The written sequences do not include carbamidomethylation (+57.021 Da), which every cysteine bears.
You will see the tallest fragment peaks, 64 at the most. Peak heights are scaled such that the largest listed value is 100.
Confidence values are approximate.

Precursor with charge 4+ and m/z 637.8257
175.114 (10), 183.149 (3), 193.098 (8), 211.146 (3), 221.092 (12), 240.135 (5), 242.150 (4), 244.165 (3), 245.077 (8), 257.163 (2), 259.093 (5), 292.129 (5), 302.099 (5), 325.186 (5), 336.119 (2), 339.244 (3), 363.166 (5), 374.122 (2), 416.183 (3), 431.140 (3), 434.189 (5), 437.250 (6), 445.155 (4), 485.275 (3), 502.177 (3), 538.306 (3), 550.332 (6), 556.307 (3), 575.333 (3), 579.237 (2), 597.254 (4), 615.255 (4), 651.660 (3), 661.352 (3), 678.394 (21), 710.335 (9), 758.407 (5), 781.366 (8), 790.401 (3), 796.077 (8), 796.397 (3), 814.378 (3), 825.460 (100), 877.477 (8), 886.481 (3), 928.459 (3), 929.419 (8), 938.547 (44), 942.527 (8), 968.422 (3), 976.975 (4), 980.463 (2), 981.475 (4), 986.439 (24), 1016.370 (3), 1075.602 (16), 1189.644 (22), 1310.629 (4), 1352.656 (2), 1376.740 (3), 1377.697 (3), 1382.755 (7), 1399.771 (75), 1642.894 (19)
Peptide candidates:
1) YGDEEALQKDPINHLFQLYVR [0.99]
Elemental formula: C116H174N30O35
Monoisotopic mass: 2547.2758 Da
Mass error: -0.8 ppm
Intensity explained: 69%
Cleavages seen: 12 of 20
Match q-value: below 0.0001
Protein match: arginine--tRNA ligase (SMACR_08028, A0A8S8ZRE2)
Position in protein: 309-329
Neutral mass: 2547.274 Da
Assignments:
175.114 10 ?
183.149 3 ?
193.098 8 a2
211.146 3 ?
221.092 12 b2
240.135 5 ?
242.150 4 internal LQ
244.165 3 ?
245.077 8 internal DE
257.163 2 y2-NH3
259.093 5 internal EE
292.129 5 ?
302.099 5 internal GDE
325.186 5 internal PIN
336.119 2 b3
339.244 3 ?
363.166 5 ?
374.122 2 ?
416.183 3 ?
431.140 3 internal GDEE
434.189 5 ?
437.250 6 y3
445.155 4 internal DEEA
485.275 3 ?
502.177 3 ?
538.306 3 y8²⁺
550.332 6 y4
556.307 3 ?
575.333 3 internal PINHL
579.237 2 ?
597.254 4 ?
615.255 4 ?
651.660 3 ?
661.352 3 ?
678.394 21 y5
710.335 9 ?
758.407 5 ?
781.366 8 ?
790.401 3 ?
796.077 8 ?
796.397 3 ?
814.378 3 ?
825.460 100 y6
877.477 8 y14-NH3²⁺
886.481 3 ?
928.459 3 ?
929.419 8 ?
938.547 44 y7
942.527 8 y15²⁺
968.422 3 ?
976.975 4 ?
980.463 2 ?
981.475 4 ?
986.439 24 ?
1016.370 3 ?
1075.602 16 y8
1189.644 22 y9
1310.629 4 ?
1352.656 2 ?
1376.740 3 ?
1377.697 3 ?
1382.755 7 y11-NH3
1399.771 75 y11
1642.894 19 y13

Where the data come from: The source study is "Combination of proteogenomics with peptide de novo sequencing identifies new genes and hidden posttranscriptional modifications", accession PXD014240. Organism: Sordaria macrospora. Recorded for this sample: strain: R19027 (wild type); genotype: wild type; genome: PRJNA391581; material: mycelium; time: 7 days; medium: BMM liquid medium; method: trypsin digestion, pH 8. Peptides were produced with trypsin as the protease.